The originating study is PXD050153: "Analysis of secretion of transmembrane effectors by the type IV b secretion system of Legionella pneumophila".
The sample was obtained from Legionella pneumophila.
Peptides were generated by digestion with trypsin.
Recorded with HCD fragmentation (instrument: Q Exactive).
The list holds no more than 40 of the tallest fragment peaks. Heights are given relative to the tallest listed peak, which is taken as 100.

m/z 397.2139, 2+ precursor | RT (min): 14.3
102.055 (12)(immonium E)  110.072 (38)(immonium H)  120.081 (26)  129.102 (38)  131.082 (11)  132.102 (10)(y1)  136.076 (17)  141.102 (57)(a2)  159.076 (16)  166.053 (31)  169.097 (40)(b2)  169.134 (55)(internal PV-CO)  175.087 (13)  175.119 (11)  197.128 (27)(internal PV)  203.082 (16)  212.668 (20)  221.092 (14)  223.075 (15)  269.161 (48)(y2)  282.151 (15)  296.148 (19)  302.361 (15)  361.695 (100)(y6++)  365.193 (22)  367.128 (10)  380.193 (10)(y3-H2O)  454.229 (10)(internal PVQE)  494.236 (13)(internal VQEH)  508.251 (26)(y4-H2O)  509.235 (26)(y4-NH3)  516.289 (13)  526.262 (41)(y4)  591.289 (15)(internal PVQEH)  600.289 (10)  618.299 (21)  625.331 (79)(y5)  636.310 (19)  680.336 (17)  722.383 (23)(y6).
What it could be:
  APVQEHL [0.99]
Error: +0.3 ppm
Matched intensity: 62%
Cleavages seen: 5 of 6
From protein: Septum site-determining protein MinD (minD, A0A2S6EY78)
Protein positions: 171-177
Protein's organism: Legionella pneumophila
Order not fixed by the main ion series: Q4-E5